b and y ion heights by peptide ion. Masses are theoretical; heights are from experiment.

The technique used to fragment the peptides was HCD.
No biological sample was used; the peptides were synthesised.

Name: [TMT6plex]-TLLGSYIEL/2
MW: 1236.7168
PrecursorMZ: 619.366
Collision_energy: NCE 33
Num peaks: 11
132.102 8 y(1)
261.145 7 y(2)
331.218 2 b(1)
374.229 2 y(3)
444.302 5 b(2)
557.386 9 b(3)
614.407 9 b(4)
701.440 48 b(5)
864.503 100 b(6)
977.587 30 b(7)
1106.630 8 b(8)

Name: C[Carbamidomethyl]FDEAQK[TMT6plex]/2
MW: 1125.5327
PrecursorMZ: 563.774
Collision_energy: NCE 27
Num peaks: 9
308.106 44 b(2)
376.276 98 y(1)
423.133 38 b(3)
504.334 100 y(2)
552.176 21 b(4)
575.371 82 y(3)
623.213 10 b(5)
704.414 26 y(4)
819.441 60 y(5)

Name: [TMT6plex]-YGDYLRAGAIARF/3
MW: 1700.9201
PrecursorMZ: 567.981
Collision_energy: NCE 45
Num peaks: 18
166.086 20 y(1)
322.187 10 y(2)
393.224 12 y(3)
431.256 3 y(8)²⁺
450.255 11 b(2)
499.269 5 b(6)²⁺
506.309 6 y(4)
563.298 8 b(8)²⁺
565.282 100 b(3)
569.330 10 y(10)²⁺
577.346 4 y(5)
598.817 20 b(9)²⁺
634.367 13 y(6)
655.354 11 y(12)²⁺
690.877 8 b(11)²⁺
705.404 18 y(7)
728.345 25 b(4)
841.429 7 b(5)

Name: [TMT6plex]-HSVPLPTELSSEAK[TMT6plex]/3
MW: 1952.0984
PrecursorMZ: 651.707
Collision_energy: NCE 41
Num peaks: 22
227.634 2 b(2)²⁺
277.168 11 b(3)²⁺
325.695 12 b(4)²⁺
367.229 24 b(1)
376.276 39 y(1)
382.237 9 b(5)²⁺
430.763 5 b(6)²⁺
447.313 56 y(2)
454.261 50 b(2)
481.287 2 b(7)²⁺
545.808 1 b(8)²⁺
553.330 100 b(3)
576.355 20 y(3)
650.382 13 b(4)
663.387 30 y(4)
750.419 33 y(5)
763.466 56 b(5)
863.504 8 y(6)
992.546 3 y(7)
1090.609 2 b(8)
1093.594 2 y(8)
1190.647 1 y(9)

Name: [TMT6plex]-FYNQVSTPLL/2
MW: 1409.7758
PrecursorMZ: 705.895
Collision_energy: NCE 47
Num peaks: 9
132.102 2 y(1)
245.186 21 y(2)
342.239 18 y(3)
377.239 100 b(1)
540.302 67 b(2)
654.345 84 b(3)
782.403 75 b(4)
881.472 13 b(5)
968.504 5 b(6)

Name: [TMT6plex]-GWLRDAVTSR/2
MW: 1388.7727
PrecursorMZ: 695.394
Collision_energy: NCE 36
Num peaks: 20
175.119 88 y(1)
262.151 12 y(2)
287.192 17 b(1)
363.199 7 y(3)
429.245 20 b(5)²⁺
459.262 3 y(8)²⁺
462.267 7 y(4)
464.764 7 b(6)²⁺
473.271 18 b(2)
533.304 100 y(5)
552.301 5 y(9)²⁺
564.822 10 b(8)²⁺
586.355 19 b(3)
608.338 26 b(9)²⁺
648.331 26 y(6)
742.456 14 b(4)
857.483 59 b(5)
928.520 6 b(6)
1128.636 7 b(8)
1215.668 48 b(9)